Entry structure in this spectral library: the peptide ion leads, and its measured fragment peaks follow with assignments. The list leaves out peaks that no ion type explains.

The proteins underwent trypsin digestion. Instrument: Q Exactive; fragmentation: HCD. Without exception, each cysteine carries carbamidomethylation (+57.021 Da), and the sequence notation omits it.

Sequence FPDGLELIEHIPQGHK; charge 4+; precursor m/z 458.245
Peak: 217.135, Intensity: 119 (a2)
Peak: 266.163, Intensity: 65 (y2-18)
Peak: 270.108, Intensity: 363 (int PDG)
Peak: 283.141, Intensity: 66 (int PQG)
Peak: 284.172, Intensity: 88 (y2)
Peak: 341.195, Intensity: 157 (y3)
Peak: 360.157, Intensity: 79 (b3)
Peak: 362.185, Intensity: 113 (int IEH-18)
Peak: 380.194, Intensity: 409 (int IEH)
Peak: 383.195, Intensity: 160 (int PDGL)
Peak: 389.182, Intensity: 84 (a4)
Peak: 408.728, Intensity: 90 (y7^2)
Peak: 417.177, Intensity: 230 (b4)
Peak: 420.200, Intensity: 177 (int PQGH)
Peak: 464.243, Intensity: 61 (y8-18^2)
Peak: 493.279, Intensity: 129 (int LIEH)
Peak: 502.267, Intensity: 295 (a5)
Peak: 512.234, Intensity: 80 (int PDGLE)
Peak: 530.265, Intensity: 124 (b5)
Peak: 566.306, Intensity: 999 (y5)
Peak: 659.302, Intensity: 99 (b6)
Peak: 679.390, Intensity: 192 (y6)
Peak: 816.448, Intensity: 95 (y7)
Peak: 945.495, Intensity: 66 (y8)
ID confidence: 0.99

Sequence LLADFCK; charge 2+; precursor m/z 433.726
Peak: 199.181, Intensity: 999 (a2)
Peak: 227.176, Intensity: 202 (b2)
Peak: 289.133, Intensity: 183 (y2-18)
Peak: 290.117, Intensity: 120 (y2-17)
Peak: 300.156, Intensity: 185 (int LAD)
Peak: 307.144, Intensity: 957 (y2)
Peak: 334.141, Intensity: 198 (int ADF)
Peak: 454.212, Intensity: 518 (y3)
Peak: 569.240, Intensity: 256 (y4)
Peak: 640.277, Intensity: 590 (y5)
Peak: 753.362, Intensity: 196 (y6)
ID confidence: 0.99